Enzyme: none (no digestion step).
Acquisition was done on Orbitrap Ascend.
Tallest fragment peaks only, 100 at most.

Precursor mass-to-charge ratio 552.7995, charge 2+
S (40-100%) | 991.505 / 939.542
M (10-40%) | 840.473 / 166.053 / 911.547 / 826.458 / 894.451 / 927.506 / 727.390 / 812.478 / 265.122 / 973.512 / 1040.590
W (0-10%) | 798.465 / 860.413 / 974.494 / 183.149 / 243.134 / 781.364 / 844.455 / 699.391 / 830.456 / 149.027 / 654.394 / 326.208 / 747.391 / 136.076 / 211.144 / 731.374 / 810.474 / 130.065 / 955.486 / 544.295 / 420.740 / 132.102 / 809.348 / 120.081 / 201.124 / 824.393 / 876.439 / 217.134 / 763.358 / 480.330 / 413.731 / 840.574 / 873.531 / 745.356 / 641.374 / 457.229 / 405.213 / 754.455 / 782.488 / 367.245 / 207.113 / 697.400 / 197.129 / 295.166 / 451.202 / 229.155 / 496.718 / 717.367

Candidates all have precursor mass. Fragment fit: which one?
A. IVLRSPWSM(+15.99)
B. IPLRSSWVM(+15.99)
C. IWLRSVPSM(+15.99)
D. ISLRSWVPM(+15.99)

IPLRSSWVM(+15.99) (B). Matched ions (b and y): 3 for A, 12 for B, 3 for C and 4 for D.

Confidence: high, 99%
Labelled peaks: y1 (166.053), a2 (183.149), y2-CH4SO (201.124), b2 (211.144), y2 (265.122), internal-PLR (367.245), b7^2 (420.740), y3 (451.202), b4 (480.330), b6 (654.394), y6-CH4SO (717.367), internal-PLRSSW (727.390), y6-H2O (763.358), y6 (781.364), a7 (812.478), y7-CH4SO (830.456), b7 (840.473), y7-H2O (876.439), y7 (894.451), a8 (911.547), y8-CH4SO (927.506), b8 (939.542), y8 (991.505)